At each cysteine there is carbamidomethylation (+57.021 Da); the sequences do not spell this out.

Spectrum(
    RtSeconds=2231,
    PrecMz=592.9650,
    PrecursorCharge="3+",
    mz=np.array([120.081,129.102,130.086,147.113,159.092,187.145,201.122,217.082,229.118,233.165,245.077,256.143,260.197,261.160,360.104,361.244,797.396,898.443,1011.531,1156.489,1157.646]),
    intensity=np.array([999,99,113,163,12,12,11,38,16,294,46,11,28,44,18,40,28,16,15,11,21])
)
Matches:
  FLDEDPWERLDTLK	strong
Precursor mass error: +0.1 ppm | Matched intensity: 97% | Cleavages seen: 5 of 13 | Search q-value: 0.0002 | Observed mass: 1775.873 Da | Order not fixed by the main ion series: F1-L2, D3-D5, P6-D11
Fragment annotation:
120.081	imm. F
233.165	a2
147.113	y1
130.086	y1-NH3
129.102	y1-H2O
245.077	internal DE
261.160	b2
361.244	y3
217.082	internal DT
797.396	internal PWERLD
260.197	y2
1157.646	y9
360.104	internal DED
229.118	internal LD
159.092	imm. W
201.122	internal LD-CO

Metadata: The protease here was trypsin. Which instrument and fragmentation? Q Exactive HF and HCD.